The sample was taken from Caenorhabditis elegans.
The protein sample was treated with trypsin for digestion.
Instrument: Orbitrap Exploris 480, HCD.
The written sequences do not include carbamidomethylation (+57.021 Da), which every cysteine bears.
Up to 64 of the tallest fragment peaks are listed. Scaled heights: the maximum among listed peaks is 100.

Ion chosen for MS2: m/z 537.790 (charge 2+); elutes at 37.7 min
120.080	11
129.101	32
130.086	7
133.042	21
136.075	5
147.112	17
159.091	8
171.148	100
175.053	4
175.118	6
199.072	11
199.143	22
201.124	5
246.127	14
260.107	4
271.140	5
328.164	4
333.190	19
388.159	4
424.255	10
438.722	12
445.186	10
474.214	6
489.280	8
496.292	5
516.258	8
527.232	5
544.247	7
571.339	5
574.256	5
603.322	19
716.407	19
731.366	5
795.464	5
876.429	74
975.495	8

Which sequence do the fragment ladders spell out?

The precursor is at m/z 537.790, its charge is 2+, and its neutral mass is 1073.565 Da.

y series (read from the C-terminus; start 19.018, water plus a proton):
y1 147.112: +128.094 = K
y2 333.190: +186.078 = W
y? 489.280: +156.090 = a gap consistent with R, or G + V
y? 603.322: +114.042 = N
y? 716.407: +113.085 = L/I
y? 876.429: +160.022 = C(+57.02)
y? 975.495: +99.066 = V
Delta (MH+ - last y): 99.08 = V

Result: VVCLN[gap 156.090]WK, incomplete where a mass is shown. I and L are not distinguished.

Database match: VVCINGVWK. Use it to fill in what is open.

GV weighs 156.090, for the gap of 156.090.
Its calculated mass is 1073.569 Da, and the precursor gives 1073.565.

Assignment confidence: 0.99
Fragment annotation: 129.101 y1-H2O, 130.086 y1-NH3, 133.042 imm(C(cam)), 147.112 y1, 159.091 imm(W), 171.148 a2, 199.143 b2, 260.107 VC internal, 271.140 NGV internal, 333.190 y2, 438.722 y7^2, 445.186 CING internal, 489.280 y4, 603.322 y5, 716.407 y6, 876.429 y7, 975.495 y8